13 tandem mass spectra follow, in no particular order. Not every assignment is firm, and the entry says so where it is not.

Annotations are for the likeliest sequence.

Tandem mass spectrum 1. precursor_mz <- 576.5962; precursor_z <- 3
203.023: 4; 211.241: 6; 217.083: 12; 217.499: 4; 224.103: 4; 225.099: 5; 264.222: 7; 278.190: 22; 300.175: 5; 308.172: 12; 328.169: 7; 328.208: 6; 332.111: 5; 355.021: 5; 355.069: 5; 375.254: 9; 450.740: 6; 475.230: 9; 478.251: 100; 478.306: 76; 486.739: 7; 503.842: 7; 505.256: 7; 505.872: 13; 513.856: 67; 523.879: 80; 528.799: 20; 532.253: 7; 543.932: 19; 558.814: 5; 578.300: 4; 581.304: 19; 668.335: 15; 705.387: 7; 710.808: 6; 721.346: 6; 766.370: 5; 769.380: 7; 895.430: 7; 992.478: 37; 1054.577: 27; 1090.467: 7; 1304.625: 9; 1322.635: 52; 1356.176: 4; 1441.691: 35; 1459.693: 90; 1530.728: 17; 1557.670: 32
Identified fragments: b3 308.17, precursor-H3PO4+++ 543.93, y5 581.30, y6 668.34, y13++ 710.81, y7 769.38, y9-H3PO4 895.43, y10-H3PO4 992.48, y13-H3PO4 1322.64, y14-H3PO4 1459.69, y15-H3PO4 1530.73, y14 1557.67
Likeliest peptide: VAHSDKPGS(+79.97)TSTASFR
Conf.: 0.85
Next best: VAHSDKPGST(+79.97)STASFR (0.10)
Modifications: phosphorylation on S9
Share of listed intensity explained: 34%
Measured neutral mass: 1726.767 Da
Residues the ladder does not order: V1-A2, S4-S9, T12-R16

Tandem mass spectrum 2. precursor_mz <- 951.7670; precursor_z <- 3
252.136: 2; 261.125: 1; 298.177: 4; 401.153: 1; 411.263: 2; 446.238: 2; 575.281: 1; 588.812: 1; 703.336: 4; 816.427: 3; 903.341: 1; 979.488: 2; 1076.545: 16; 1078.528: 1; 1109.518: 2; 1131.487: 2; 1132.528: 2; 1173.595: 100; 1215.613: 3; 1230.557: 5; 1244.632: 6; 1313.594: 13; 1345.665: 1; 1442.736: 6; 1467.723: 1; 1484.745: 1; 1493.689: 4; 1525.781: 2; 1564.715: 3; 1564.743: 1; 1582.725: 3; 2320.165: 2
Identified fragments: internal-PY 261.13, b3 298.18, b4 411.26, y4 446.24, y5 575.28, y6 703.34, y7 816.43, y8 979.49, y9 1076.55, b11 1131.49, y10 1173.60, b12 1230.56, y11 1244.63, b13-H3PO4 1313.59, y13 1442.74, y14-H3PO4 1525.78, b16-H3PO4 1582.73
Likeliest peptide: SPLLS(+79.97)ASHSGNVT(+79.97)PTAPPYLQESSPR
Conf.: 0.40
Next best: SPLLSAS(+79.97)HSGNVT(+79.97)PTAPPYLQESSPR (0.30); SPLLSASHS(+79.97)GNVT(+79.97)PTAPPYLQESSPR (0.25)
Measured neutral mass: 2852.279 Da

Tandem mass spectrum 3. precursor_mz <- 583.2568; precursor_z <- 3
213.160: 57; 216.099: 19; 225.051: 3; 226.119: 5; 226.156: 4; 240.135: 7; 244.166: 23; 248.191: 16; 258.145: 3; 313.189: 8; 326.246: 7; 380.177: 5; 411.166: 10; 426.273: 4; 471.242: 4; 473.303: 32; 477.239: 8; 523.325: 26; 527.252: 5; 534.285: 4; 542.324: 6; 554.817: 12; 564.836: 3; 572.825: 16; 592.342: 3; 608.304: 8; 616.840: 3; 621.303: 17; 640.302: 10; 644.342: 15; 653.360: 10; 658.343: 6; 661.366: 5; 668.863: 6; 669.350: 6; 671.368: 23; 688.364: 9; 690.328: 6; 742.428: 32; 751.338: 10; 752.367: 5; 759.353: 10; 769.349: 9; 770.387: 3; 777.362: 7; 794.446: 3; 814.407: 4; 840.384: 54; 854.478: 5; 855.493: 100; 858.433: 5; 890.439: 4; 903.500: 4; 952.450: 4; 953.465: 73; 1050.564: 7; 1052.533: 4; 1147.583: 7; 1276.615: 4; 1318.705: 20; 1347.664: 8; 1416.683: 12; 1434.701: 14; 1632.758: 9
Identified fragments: b2 216.10, y2-H2O 226.16, y2 244.17, y3-H3PO4 313.19, y3 411.17, y4-H3PO4 426.27, y5-H3PO4 523.33, y5 621.30, y6-H3PO4 690.33, y7-H3PO4 777.36, y8-H3PO4 890.44, y10-H3PO4 1147.58, y11-H3PO4 1276.62, y12-H3PO4 1347.66, y13-H3PO4 1434.70
Likeliest peptide: NTSAEKELSS(+79.97)PIS(+79.97)PK
Conf.: 0.65
Next best: NTSAEKELS(+79.97)SPIS(+79.97)PK (0.35)
Measured neutral mass: 1746.749 Da

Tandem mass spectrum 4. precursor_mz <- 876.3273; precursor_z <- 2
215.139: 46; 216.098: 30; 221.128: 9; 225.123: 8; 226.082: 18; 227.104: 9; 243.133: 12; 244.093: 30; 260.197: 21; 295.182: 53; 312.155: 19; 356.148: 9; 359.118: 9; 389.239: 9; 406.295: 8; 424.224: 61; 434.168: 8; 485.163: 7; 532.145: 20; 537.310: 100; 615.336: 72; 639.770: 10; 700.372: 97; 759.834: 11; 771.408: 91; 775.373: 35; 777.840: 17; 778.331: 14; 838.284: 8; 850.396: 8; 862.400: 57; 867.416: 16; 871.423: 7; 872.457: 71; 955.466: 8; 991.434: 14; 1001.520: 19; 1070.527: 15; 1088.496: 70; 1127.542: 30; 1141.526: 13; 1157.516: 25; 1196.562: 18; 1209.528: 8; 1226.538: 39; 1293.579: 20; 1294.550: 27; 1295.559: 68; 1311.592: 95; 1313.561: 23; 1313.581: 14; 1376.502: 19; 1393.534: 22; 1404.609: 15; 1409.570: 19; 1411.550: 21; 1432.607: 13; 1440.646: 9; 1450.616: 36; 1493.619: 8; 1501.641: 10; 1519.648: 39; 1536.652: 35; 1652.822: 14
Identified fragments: a2 215.14, b2-H2O 225.12, b2 243.13, y2 260.20, b3-H3PO4 312.16, internal-PEE 356.15, y3 389.24, y5 615.34, y6 775.37, y7 862.40, y8 991.43, y9 1088.50, y10-H3PO4 1157.52, y12-H3PO4 1411.55
Likeliest peptide: EIS(+79.97)SS(+79.97)PESC(+57.02)PEEIK
Conf.: 0.70
Next best: EISS(+79.97)S(+79.97)PESC(+57.02)PEEIK (0.25)
Measured neutral mass: 1750.640 Da

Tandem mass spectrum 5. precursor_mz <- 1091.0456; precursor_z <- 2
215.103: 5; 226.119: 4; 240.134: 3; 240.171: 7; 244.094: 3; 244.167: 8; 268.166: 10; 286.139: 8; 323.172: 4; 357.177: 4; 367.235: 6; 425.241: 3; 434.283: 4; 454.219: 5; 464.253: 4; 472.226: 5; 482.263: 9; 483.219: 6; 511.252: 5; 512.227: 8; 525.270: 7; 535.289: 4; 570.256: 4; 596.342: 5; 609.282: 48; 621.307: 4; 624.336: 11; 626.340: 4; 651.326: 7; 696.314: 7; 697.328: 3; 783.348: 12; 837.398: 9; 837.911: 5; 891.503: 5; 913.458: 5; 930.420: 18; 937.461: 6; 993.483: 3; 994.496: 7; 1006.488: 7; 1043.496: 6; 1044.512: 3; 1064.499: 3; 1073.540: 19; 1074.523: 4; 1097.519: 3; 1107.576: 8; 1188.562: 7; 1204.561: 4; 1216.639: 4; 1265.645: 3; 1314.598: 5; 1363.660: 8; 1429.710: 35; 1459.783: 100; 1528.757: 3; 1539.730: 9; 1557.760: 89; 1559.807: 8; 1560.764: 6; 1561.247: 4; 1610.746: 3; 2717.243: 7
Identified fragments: b2 215.10, internal-APG 226.12, internal-AAP 240.13, internal-QD 244.09, y2 244.17, internal-PGI 268.17, b3 286.14, b4 357.18, b6 511.25, a7 596.34, y5 621.31, b7 624.34, y9 1064.50, y12 1363.66, y14-H3PO4 1459.78, y14-H2O 1539.73, y14 1557.76
Likeliest peptide: VDAAPGIPPAVESIQDS(+79.97)PLPK
Conf.: 0.90
Modifications: phosphorylation on S17
Share of listed intensity explained: 44%
Measured neutral mass: 2180.077 Da
Residues the ladder does not order: V1-D2, P5-G6, A10-E12, S13-D16, S17-L19, P20-K21

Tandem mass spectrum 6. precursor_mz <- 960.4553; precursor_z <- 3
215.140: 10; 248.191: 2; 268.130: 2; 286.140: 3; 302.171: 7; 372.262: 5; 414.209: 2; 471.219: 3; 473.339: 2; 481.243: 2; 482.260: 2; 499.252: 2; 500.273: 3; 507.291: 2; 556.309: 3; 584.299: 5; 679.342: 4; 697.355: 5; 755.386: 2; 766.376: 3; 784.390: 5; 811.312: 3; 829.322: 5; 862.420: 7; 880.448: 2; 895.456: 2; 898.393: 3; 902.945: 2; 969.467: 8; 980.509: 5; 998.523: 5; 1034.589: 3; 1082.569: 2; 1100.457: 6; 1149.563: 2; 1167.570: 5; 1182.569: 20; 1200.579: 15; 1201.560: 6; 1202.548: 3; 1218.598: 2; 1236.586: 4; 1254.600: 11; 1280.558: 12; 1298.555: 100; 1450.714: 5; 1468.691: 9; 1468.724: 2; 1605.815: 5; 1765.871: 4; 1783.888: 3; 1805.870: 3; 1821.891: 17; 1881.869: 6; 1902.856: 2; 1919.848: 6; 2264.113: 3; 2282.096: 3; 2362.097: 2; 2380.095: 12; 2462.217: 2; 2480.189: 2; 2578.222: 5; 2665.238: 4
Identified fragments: b2 215.14, internal-SPT-H2O 268.13, internal-SPT 286.14, b3 302.17, y3 372.26, internal-PTSQG 471.22, b5-H2O 482.26, internal-PASATA 499.25, b5 500.27, b8 755.39, y7 898.39, b11-H2O 980.51, b11 998.52, y9 1100.46, y11-H3PO4 1200.58, y11-H2O 1280.56, y11 1298.56, b16-H2O 1450.71, b16 1468.72, y17-H3PO4 1783.89, y17 1881.87, y23-H3PO4 2282.10, y23-H2O 2362.10, y23 2380.10, y25 2578.22, y26 2665.24
Likeliest peptide: TLSPTPASATAPTSQGIPTSDEEST(+79.97)PKK
Conf.: 0.65
Next best: TLSPTPASATAPTSQGIPTSDEES(+79.97)TPKK (0.25)
Measured neutral mass: 2878.344 Da

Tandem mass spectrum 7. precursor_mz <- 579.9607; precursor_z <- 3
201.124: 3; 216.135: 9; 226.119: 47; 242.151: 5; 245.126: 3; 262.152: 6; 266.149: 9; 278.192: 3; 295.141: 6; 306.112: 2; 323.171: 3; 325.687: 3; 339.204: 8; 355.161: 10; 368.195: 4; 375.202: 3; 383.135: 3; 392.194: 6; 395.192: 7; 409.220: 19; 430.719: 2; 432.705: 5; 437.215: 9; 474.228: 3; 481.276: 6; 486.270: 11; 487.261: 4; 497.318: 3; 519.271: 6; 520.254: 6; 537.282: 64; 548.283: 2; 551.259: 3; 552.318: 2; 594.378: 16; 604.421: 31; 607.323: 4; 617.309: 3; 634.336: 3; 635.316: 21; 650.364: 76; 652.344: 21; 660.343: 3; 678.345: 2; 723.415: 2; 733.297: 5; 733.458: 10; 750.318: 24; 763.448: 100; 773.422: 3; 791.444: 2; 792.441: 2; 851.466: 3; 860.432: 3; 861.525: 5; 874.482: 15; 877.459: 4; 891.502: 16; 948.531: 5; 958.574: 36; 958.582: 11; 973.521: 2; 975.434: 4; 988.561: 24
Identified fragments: b2 216.14, internal-PQ 226.12, internal-QL 242.15, y2-NH3 245.13, y2 262.15, y5++ 325.69, internal-PQL 339.20, internal-PVGN 368.20, b8-H3PO4++ 375.20, b3 383.14, y3-NH3 392.19, y3 409.22, b5-H3PO4 481.28, y8-NH3++ 486.27, y4-H2O 519.27, y4-NH3 520.25, y4 537.28, b11-H3PO4++ 552.32, y5 650.36, b7-H3PO4 652.34, b7-NH3 733.30, b7 750.32, y6 763.45, y7-NH3 874.48, b9-H3PO4 877.46, y7 891.50, b9 975.43, y8 988.56
Likeliest peptide: SKS(+79.97)PVGNPQLIQFSR
Conf.: 0.95
Modifications: phosphorylation on S3
Share of listed intensity explained: 67%
Measured neutral mass: 1736.860 Da
Residues the ladder does not order: S1-K2, P4-N7, S14-R15

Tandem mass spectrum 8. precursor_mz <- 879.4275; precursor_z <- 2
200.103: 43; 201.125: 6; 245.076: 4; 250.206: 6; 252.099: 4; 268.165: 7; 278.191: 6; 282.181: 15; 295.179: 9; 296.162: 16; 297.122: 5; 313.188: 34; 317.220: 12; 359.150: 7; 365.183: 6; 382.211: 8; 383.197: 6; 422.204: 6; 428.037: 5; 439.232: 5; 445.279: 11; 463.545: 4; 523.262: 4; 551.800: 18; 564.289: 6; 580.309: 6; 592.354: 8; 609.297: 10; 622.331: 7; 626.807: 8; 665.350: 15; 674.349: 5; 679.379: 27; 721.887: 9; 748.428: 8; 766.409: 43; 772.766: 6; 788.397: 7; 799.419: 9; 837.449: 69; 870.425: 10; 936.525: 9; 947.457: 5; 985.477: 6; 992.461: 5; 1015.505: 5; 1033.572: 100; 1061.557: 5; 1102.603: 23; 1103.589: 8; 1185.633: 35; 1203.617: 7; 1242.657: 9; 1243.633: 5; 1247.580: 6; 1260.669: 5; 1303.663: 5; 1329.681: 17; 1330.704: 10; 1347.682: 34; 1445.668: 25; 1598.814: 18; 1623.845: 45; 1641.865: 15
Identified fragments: b2 200.10, internal-IS 201.13, internal-PVA 268.17, b3-H2O 295.18, b3-NH3 296.16, b3 313.19, y3 317.22, b4-H2O 382.21, b4-NH3 383.20, b5-H2O 439.23, y4 445.28, y11-H3PO4++ 551.80, y14-H3PO4++ 674.35, y6 679.38, y7 766.41, y8 837.45, precursor-H2O++ 870.43, y9 936.53, y10 1033.57, y11-H3PO4 1102.60, y13-H3PO4 1260.67, y14 1445.67
Likeliest peptide: QAISGTS(+79.97)PVASSFQGIK
Conf.: 0.99
Modifications: phosphorylation on S7
Share of listed intensity explained: 54%
Measured neutral mass: 1756.840 Da
Residues the ladder does not order: Q1-A2, S4-S7, S12-F13, G15-K17

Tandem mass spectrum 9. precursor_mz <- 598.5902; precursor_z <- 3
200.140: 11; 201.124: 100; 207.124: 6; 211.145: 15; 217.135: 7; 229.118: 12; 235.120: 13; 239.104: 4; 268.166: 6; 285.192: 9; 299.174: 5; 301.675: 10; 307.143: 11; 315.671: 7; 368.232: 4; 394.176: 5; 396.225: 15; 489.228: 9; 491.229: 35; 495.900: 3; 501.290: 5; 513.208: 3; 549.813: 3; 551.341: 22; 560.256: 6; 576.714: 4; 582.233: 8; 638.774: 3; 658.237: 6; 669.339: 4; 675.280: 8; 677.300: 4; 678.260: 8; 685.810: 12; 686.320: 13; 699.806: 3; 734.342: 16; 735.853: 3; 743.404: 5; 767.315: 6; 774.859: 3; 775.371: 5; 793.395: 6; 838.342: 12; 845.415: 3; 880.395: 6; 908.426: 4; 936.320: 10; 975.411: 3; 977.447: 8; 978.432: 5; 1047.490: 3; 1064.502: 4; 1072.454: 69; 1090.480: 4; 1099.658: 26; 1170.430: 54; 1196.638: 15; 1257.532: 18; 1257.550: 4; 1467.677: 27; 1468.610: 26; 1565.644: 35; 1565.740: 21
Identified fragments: a2 201.12, internal-PH-CO 207.12, internal-LP 211.15, b2 229.12, internal-PH 235.12, internal-PLG 268.17, internal-LGQ 299.17, y2 307.14, y3 394.18, internal-PLGQ 396.23, y4 491.23, internal-PHYD 513.21, y5-H3PO4 560.26, y9-H2O++ 576.71, y6-H3PO4 675.28, y11++ 678.26, y12-H3PO4++ 685.81, y13-H3PO4++ 734.34, y7-H3PO4 838.34, y7 936.32, y8-H3PO4 975.41, y9-H3PO4 1072.45, y9 1170.43, y11-H3PO4 1257.53, y13-H3PO4 1467.68, y12 1468.61, y13 1565.64
Likeliest peptide: DLPLGQPHYDS(+79.97)PSC(+57.02)K
Conf.: 0.99
Modifications: phosphorylation on S11 and carbamidomethylation on C14
Share of listed intensity explained: 67%
Measured neutral mass: 1792.749 Da
Residues the ladder does not order: D1-L2, G5-Q6, P7-H8, Y9-S11, C14-K15

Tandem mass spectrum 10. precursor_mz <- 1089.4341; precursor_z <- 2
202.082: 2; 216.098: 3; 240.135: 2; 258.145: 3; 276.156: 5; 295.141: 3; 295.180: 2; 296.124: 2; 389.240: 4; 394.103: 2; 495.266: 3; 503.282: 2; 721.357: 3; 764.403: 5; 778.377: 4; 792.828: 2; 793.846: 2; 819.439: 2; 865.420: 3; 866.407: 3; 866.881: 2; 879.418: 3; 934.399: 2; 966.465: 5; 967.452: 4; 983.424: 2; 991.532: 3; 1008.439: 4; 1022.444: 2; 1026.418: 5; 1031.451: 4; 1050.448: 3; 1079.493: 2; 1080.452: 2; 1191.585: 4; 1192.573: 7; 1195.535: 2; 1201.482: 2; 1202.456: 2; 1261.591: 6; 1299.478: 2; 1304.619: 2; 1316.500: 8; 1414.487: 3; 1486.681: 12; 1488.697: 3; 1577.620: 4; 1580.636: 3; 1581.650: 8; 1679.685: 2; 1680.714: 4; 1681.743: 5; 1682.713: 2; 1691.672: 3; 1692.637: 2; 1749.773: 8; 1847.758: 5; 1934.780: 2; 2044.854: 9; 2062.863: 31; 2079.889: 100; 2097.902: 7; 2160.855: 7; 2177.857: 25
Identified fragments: b2 216.10, y2-H2O 258.15, y2 276.16, y3 389.24, y4 503.28, y6 764.40, y7 879.42, y17-H3PO4++ 983.42, y9 1079.49, b11-H3PO4 1201.48, y11-H3PO4 1304.62, b12-H3PO4 1316.50, b12 1414.49, b14-H3PO4 1577.62, b15-H3PO4 1691.67, y15-H3PO4 1749.77, y15 1847.76, precursor 2177.86
Likeliest peptide: NTDNSEDS(+79.97)RAEDNFNLEK
Conf.: 0.90
Next best: NTDNS(+79.97)EDSRAEDNFNLEK (0.10)
Modifications: phosphorylation on S8
Share of listed intensity explained: 24%
Measured neutral mass: 2176.854 Da
Residues the ladder does not order: N1-T2, N4-R9, A10-E11, N13-F14, E17-K18

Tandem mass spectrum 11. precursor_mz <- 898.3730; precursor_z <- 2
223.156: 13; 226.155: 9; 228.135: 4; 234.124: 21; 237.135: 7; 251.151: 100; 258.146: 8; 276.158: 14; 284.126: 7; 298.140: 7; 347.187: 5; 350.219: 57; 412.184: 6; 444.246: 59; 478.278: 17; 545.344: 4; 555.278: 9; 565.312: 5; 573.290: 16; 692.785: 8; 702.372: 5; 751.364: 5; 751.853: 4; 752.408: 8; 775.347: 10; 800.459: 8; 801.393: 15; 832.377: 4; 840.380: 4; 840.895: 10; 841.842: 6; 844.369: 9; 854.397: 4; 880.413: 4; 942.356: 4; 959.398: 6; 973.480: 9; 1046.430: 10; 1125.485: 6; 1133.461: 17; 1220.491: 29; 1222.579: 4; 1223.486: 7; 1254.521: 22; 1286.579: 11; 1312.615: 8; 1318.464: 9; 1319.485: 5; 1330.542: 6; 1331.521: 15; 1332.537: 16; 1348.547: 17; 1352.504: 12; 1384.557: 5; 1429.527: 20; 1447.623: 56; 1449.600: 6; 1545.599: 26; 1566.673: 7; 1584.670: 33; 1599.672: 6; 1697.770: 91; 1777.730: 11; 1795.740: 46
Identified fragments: a2 223.16, internal-VQ 228.14, internal-HV 237.14, b2 251.15, y2-H2O 258.15, y2 276.16, internal-EPA 298.14, b3 350.22, y4 444.25, b4 478.28, y5-H2O 555.28, b5 565.31, y5 573.29, y7 775.35, y8-H3PO4 844.37, b8 854.40, y8 942.36, y9-H3PO4 959.40, y10-H3PO4 1046.43, b11-H3PO4 1125.49, y11-H3PO4 1133.46, y12-H3PO4 1220.49, b12-H3PO4 1254.52, y12 1318.46, y13-H3PO4 1348.55, b12 1352.50, y14-H3PO4 1447.62, y14 1545.60, y15-H3PO4 1584.67, precursor 1795.74
Likeliest peptide: IHVQSSSDS(+79.97)SDEPAEK
Conf.: 0.95
Modifications: phosphorylation on S9
Share of listed intensity explained: 64%
Measured neutral mass: 1794.731 Da
Residues the ladder does not order: I1-H2, S6-D8, S10-D11, P13-A14, E15-K16

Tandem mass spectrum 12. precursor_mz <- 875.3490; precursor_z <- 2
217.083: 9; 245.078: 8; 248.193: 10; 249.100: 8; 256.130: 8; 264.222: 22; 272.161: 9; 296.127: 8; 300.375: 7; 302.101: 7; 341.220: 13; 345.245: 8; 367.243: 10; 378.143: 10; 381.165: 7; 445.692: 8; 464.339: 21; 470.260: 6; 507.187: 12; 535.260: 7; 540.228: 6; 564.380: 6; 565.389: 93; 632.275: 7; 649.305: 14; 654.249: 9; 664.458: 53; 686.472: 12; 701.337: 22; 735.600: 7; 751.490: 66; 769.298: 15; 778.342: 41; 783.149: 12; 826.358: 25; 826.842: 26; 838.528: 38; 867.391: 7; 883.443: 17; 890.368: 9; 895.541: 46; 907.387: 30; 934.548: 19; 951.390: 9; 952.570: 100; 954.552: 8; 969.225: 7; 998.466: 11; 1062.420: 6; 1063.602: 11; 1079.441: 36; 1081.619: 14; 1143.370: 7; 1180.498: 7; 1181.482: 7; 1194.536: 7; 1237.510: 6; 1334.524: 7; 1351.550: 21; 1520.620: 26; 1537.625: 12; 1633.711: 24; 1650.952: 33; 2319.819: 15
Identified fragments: b2 249.10, b3 378.14, b4 507.19, y5 701.34, y7-H3PO4 883.44, b8-H3PO4 951.39
Likeliest peptide: (-17.03)-QHEEFDLS(+79.97)PDQWR
Conf.: 0.90
Modifications: cyclisation to pyroglutamate on the N-terminus and phosphorylation on S8
Share of listed intensity explained: 7%
Measured neutral mass: 1748.683 Da
Residues the ladder does not order: Q1-H2, F5-S8, P9-R13

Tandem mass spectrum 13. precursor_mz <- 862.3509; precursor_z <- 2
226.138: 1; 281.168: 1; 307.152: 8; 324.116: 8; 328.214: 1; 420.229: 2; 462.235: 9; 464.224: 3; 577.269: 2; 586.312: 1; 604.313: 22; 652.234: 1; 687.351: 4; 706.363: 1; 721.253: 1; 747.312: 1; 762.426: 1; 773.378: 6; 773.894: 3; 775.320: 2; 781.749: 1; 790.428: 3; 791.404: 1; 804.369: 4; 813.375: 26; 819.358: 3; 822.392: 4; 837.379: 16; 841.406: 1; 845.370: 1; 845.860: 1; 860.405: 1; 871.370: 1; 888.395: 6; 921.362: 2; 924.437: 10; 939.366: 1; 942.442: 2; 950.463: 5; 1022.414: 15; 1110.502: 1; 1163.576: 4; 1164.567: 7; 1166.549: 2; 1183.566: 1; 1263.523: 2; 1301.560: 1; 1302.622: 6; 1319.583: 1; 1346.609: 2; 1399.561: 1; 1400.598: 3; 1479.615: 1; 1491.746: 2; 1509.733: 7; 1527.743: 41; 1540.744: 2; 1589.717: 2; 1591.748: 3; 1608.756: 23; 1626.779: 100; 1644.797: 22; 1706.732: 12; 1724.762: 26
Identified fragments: y3 420.23, y5 604.31, b5 652.23, y6-H3PO4 687.35, b6-H2O 721.25, b8-H3PO4 841.41, b8-H2O 921.36, b9-H3PO4 1022.41, y12-H3PO4 1302.62, b12-H3PO4 1319.58, b12-H2O 1399.56, y12 1400.60, b13-H3PO4 1479.62
Likeliest peptide: RS(+79.97)PAC(+57.02)SSLT(+79.97)PSLC(+57.02)K
Conf.: 0.98
Modifications: phosphorylation on S2, carbamidomethylation on C5, phosphorylation on T9 and carbamidomethylation on C13
Share of listed intensity explained: 13%
Measured neutral mass: 1722.687 Da
Residues the ladder does not order: R1-S2, P3-C5, S6-T9, P10-S11, L12-K14

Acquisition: Species of origin: Homo sapiens. Protease: trypsin. Acquisition instrument: Q Exactive HF-X. Peaks come from MaxQuant's processed lists, in which most multiply charged fragments are given as 1+.